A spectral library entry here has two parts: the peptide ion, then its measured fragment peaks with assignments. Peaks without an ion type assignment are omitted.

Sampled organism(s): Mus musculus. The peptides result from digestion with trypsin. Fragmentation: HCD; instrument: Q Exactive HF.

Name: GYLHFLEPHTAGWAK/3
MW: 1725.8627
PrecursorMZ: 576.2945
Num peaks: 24
102.055 14 imm(E)
110.072 24 imm(H)
120.081 100 imm(F)
129.102 19 y1-H2O
130.086 16 y1-NH3
136.076 9 imm(Y)
147.113 25 y1
159.091 10 imm(W)
193.097 8 a2
201.123 3 y2-NH3
218.149 3 y2
221.092 5 b2
376.695 4 y7-H2O^2
385.700 3 y7^2
398.218 2 internal-LHF
425.221 4 y8-H2O^2
434.229 7 y8^2
471.234 4 b4
527.262 2 internal-HFLE
618.302 2 b5
633.336 7 y6
697.352 3 y12^2
860.427 5 b7
867.439 6 y8
Probability: 0.99

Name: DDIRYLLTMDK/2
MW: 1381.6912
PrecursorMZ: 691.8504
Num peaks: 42
104.053 23 imm(M)
129.102 48 y1-H2O
130.086 39 y1-NH3
136.076 6 imm(Y)
147.113 67 y1
187.144 4 internal-LT-CO
197.129 3 internal-LT-H2O
205.100 4 internal-TM-CO
215.139 4 internal-LT
231.060 3 b2
233.095 4 internal-TM
244.129 11 y2-H2O
245.113 4 y2-NH3
247.075 3 internal-MD
262.140 60 y2
270.194 3 internal-IR
348.121 7 internal-TMD
376.153 4 y3-NH3
393.180 23 y3
461.207 3 internal-LTMD
494.227 21 y4
495.766 3 b8^2
500.247 6 b4
546.339 4 internal-IRYL
567.820 7 y9-H2O^2
576.826 100 y9^2
607.314 8 y5
634.338 9 y10^2
663.314 7 b5
682.850 9 p-H2O^2
683.345 10 p-NH3^2
748.398 4 a6
776.393 18 b6
883.455 5 y7
889.476 28 b7
962.530 6 a8
972.512 15 b8-H2O
990.526 23 b8
1022.535 4 y8-NH3
1093.563 9 a9
1121.562 16 b9
1236.593 22 b10
Probability: 0.99

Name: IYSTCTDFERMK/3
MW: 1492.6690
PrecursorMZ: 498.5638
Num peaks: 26
102.056 7 imm(E)
104.053 16 imm(M)
112.087 4 imm(R-NH3)
120.081 21 imm(F)
129.102 27 y1-H2O
130.086 16 y1-NH3
136.076 100 imm(Y)
147.113 28 y1
249.160 42 a2
277.153 8 b2
355.687 4 y5^2
434.256 8 y3
447.222 5 b4-H2O
463.725 8 y7^2
515.228 12 y8^2
563.298 9 y4
565.750 10 y9^2
600.258 3 b10-NH3^2
609.268 21 y10^2
690.803 6 y11^2
710.365 23 y5
825.393 16 y6
926.440 16 y7
1029.452 26 y8
1130.500 9 y9
1217.535 4 y10
Probability: 0.99

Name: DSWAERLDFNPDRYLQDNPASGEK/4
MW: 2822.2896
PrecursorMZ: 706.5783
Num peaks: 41
101.071 10 imm(Q)
102.055 7 imm(E)
120.081 50 imm(F)
129.102 86 y1-H2O
130.086 20 y1-NH3
136.076 14 imm(Y)
147.113 39 y1
159.092 100 imm(W)
175.072 34 a2
201.123 9 internal-LD-CO
203.066 19 b2
229.118 7 internal-LD
294.652 16 y6^2
333.177 10 y3
371.133 15 b3-H2O
389.149 8 b3
420.207 21 y4
442.195 8 internal-PASGE
491.244 7 y5
588.298 49 y6
689.338 15 y12^2
702.346 24 y7
745.331 6 b6
786.872 10 y14-NH3^2
788.713 25 y20^3
795.381 55 y14^2
812.390 89 y21^3
817.380 17 y8
852.400 11 y15^2
874.422 45 y22^3
883.404 7 b14^2
903.428 6 y23^3
925.934 15 y16^2
955.436 7 b8-H2O
973.436 21 b8
983.462 8 y17^2
1052.492 7 b17-H2O^2
1058.501 6 y10
1061.483 11 b17^2
1120.504 10 b9
1234.563 7 b10
Probability: 0.99

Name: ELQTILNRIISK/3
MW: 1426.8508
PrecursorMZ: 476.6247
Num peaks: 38
101.071 58 imm(Q)
102.055 13 a1
129.102 42 y1-H2O
130.086 28 y1-NH3
147.113 44 y1
199.180 5 internal-IL-CO
201.124 16 internal-IS
212.103 18 internal-QT-H2O
215.139 100 a2
216.135 20 y2-H2O
225.123 38 b2-H2O
227.177 5 internal-IL
230.114 8 internal-QT
234.145 79 y2
242.150 11 internal-LQ
243.133 9 b2
347.229 13 y3
353.181 30 b3-H2O
365.731 22 y6^2
422.273 89 y7^2
454.232 10 b4-H2O
478.815 48 y8^2
497.317 7 internal-ILNR
520.329 8 y9-H2O^2
520.827 10 y9-NH3^2
529.340 67 y9^2
584.364 37 y10-H2O^2
584.858 74 y10-NH3^2
593.372 17 y10^2
593.874 21 y10^2 13C
616.414 5 y5
712.454 5 y6-H2O
713.437 5 y6-NH3
730.459 26 y6
826.522 14 y7-NH3
843.537 61 y7
956.626 20 y8
1057.668 5 y9
Probability: 0.99

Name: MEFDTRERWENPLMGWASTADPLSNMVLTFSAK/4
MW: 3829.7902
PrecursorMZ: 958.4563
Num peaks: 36
104.053 10 imm(M)
120.081 27 imm(F)
129.102 15 y1-H2O
130.087 10 y1-NH3
147.113 25 y1
159.092 24 imm(W)
201.124 10 y2-NH3
218.150 9 y2
288.120 10 internal-TAD
298.177 7 internal-PLS
305.182 10 y3
375.153 8 internal-STAD
452.249 10 y4
553.299 21 y5
645.849 8 y12-NH3^2
654.356 24 y12^2
666.382 25 y6
765.454 25 y7
852.891 11 b13^2
918.411 19 b14^2
918.912 28 b14^2 13C
946.926 20 b15^2
947.428 29 b15^2 13C
1010.535 16 y9
1039.961 18 b16^2
1040.464 29 b16^2 13C
1075.486 21 b17^2
1075.985 39 b17^2 13C
1097.566 33 y10
1161.004 8 b19-NH3^2
1205.039 12 b20^2
1254.050 11 b21-NH3^2
1262.559 49 b21^2
1263.056 100 b21^2 13C
1307.700 26 y12
1422.721 9 y13
Probability: 0.99